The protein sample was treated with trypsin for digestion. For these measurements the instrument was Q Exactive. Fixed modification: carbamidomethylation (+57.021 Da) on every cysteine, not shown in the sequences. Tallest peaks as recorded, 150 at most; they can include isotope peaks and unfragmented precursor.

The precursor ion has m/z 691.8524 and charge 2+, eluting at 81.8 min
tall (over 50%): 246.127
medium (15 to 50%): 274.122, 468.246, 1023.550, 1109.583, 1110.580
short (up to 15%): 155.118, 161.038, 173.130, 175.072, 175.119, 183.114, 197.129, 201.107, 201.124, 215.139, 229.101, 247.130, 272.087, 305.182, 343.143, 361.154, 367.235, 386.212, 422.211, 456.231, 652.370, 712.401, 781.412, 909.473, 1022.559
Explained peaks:
246.127	a_2
1109.583	y_10
1110.580	y_10 isotope
468.246	y_4
274.122	b_2
247.130	a_2 isotope
781.412	y_7
361.154	b_3
305.182	y_3
909.473	y_8
343.143	b_3-H2O
1022.559	y_9
652.370	y_6
456.231	b_4-H2O
183.114	int IS-H2O
201.124	int IS
173.130	int IS-CO
Proposed peptide: CISLQEAIYGTK
Est. probability: 99%
Other contenders: -
Modified residues: only the fixed ones
Chemical formula: C60H99N15O20S
Explained intensity: 80%
Bonds covered: 7 of 11
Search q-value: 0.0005
From protein: FAD-binding PCMH-type domain-containing protein (THAPSDRAFT_bd1810, B8LE89)
Protein positions: 657-668
Neutral mass: 1381.690 Da